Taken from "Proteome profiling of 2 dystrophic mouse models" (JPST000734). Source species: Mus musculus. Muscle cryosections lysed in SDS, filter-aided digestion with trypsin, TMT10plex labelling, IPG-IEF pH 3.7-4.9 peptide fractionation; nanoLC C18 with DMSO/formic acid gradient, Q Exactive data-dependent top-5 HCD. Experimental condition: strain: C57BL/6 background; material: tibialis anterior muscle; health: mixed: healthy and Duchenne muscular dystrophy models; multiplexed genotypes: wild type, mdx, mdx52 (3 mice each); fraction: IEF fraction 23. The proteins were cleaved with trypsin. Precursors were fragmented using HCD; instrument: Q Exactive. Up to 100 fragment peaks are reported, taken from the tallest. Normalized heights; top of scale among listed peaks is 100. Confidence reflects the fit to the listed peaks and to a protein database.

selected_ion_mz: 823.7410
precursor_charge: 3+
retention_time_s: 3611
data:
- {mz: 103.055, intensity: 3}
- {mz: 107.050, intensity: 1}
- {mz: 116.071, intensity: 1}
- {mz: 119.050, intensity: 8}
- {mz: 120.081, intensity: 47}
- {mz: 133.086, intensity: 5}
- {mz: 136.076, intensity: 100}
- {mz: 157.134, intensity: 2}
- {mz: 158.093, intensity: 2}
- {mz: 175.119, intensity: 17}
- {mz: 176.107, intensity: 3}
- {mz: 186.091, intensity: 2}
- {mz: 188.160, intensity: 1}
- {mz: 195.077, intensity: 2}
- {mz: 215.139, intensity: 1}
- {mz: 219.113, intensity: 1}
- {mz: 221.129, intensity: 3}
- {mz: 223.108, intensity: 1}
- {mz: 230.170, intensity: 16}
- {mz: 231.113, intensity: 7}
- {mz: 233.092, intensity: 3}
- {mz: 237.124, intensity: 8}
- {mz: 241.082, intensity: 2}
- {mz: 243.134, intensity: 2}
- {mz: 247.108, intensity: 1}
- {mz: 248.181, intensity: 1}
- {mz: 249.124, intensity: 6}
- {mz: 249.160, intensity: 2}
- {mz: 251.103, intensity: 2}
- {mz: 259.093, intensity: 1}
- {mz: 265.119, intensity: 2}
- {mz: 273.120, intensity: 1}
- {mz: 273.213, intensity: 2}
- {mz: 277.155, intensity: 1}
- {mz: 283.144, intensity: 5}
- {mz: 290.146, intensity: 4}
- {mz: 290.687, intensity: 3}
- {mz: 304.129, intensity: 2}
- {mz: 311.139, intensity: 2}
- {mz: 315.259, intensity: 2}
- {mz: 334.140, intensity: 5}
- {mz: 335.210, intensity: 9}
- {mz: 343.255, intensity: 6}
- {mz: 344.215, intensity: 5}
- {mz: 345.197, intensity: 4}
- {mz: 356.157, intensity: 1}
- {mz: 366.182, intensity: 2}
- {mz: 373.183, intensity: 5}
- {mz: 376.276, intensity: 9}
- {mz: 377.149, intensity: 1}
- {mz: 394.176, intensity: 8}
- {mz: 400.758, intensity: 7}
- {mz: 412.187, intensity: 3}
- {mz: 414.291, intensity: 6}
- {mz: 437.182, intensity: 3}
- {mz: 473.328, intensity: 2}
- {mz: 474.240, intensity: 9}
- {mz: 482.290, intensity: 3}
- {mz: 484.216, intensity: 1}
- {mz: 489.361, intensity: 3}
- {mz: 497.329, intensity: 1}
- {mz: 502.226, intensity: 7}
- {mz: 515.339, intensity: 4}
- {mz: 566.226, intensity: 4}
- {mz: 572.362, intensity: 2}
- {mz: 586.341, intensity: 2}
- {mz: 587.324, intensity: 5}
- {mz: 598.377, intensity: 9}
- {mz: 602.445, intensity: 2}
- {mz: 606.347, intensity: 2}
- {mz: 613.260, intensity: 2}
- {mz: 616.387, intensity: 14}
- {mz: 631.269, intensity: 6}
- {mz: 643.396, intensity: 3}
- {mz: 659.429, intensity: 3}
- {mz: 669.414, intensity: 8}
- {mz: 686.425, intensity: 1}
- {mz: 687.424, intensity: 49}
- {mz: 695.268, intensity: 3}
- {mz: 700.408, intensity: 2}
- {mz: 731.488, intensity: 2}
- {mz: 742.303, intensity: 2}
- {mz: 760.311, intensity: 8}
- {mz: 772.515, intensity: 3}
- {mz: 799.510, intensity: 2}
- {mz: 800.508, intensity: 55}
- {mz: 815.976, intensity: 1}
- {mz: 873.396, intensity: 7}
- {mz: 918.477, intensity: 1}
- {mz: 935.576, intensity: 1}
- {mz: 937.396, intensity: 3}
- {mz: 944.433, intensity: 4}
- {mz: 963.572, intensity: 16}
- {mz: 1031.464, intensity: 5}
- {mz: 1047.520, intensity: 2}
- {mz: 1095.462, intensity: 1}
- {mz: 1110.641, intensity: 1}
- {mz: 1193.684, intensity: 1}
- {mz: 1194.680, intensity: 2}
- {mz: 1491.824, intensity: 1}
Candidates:
1) (tmt)-LATTALYFTYSALEEEM(ox)DR (0.99)
Modified residues: a TMT 6/10/11-plex tag on the N-terminus and oxidation on M17
Explained intensity: 78%
Backbone bonds with an ion: 15 of 18
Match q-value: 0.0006
Protein's organism: Mus musculus
Neutral mass: 2468.201 Da
Order not fixed by the main ion series: T9-Y10, S11-A12, L13-E14
Marked peaks: y(1) +R at 175.119, y(2) +D at 290.146, y(3) +M(ox) at 437.182, y(4) +E at 566.226, y(5) +E at 695.268, y(7) +LE at 937.396, y(9) +SA at 1095.462, b(1) +(tmt)-L at 343.255, b(2) +A at 414.291, b(3) +T at 515.339, b(4) +T at 616.387, b(5) +A at 687.424, b(6) +L at 800.508, b(7) +Y at 963.572, b(8) +F at 1110.641, y(1)-NH3 at 158.093, y(2)-NH3 at 273.120, y(3)-CH4SO at 373.183, y(4)-CH4SO at 502.226, y(5)-CH4SO at 631.269, y(6)-CH4SO at 760.311, y(7)-CH4SO at 873.396, y(8)-CH4SO at 944.433, y(9)-CH4SO at 1031.464, b(3)-H2O at 497.329, b(4)-H2O at 598.377, b(5)-H2O at 669.414, b(9)-H2O at 1193.684, a(1) at 315.259, a(5) at 659.429, a(6) at 772.515, a(7) at 935.576, internal-LE-CO at 215.139, internal-FT-CO at 221.129, internal-YS-CO at 223.108, internal-FT-H2O at 231.113, internal-YS-H2O at 233.092, internal-TY-CO at 237.124, internal-EE-H2O at 241.082, internal-LE at 243.134, internal-TY-H2O at 247.108, internal-FT at 249.124, internal-LY-CO at 249.160, internal-YS at 251.103, internal-EE at 259.093, internal-TY at 265.119, internal-LY at 277.155, internal-YF-CO at 283.144, internal-YF at 311.139, internal-YFT-H2O at 394.176, internal-YFT at 412.187, immonium F at 120.081, immonium Y at 136.076, whole tag at 230.170, b(9)-H2O iso1 at 1194.680